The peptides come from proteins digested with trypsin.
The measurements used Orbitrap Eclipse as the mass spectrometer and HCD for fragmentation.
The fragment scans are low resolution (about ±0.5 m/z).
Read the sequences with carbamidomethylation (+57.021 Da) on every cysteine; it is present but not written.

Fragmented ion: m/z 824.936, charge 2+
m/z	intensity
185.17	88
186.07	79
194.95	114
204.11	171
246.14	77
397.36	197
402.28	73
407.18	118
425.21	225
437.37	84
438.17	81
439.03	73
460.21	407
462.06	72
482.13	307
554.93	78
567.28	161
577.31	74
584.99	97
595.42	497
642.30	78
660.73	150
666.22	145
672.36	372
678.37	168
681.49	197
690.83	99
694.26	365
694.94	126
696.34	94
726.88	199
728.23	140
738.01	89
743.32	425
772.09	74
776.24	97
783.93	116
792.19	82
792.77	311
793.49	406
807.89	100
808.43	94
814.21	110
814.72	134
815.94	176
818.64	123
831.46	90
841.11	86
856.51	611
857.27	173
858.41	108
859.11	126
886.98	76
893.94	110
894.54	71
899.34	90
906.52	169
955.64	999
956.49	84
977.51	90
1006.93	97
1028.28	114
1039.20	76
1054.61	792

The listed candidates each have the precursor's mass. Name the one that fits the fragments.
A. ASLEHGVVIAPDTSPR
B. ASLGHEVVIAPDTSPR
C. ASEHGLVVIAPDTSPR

C

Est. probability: 99%
Identified fragments: 397.36 b8(2+) or a4; 407.18 b4-18; 425.21 b4; 460.21 y4; 482.13 b5; 567.28 a6; 577.31 b6-18; 595.42 b6; 672.36 y6; 681.49 y13(2+); 694.26 b7; 743.32 y7; 793.49 b8; 815.94 parent-18(2+); 856.51 y8; 906.52 b9; 955.64 y9; 956.49 y9 13C; 977.51 b10; 1054.61 y10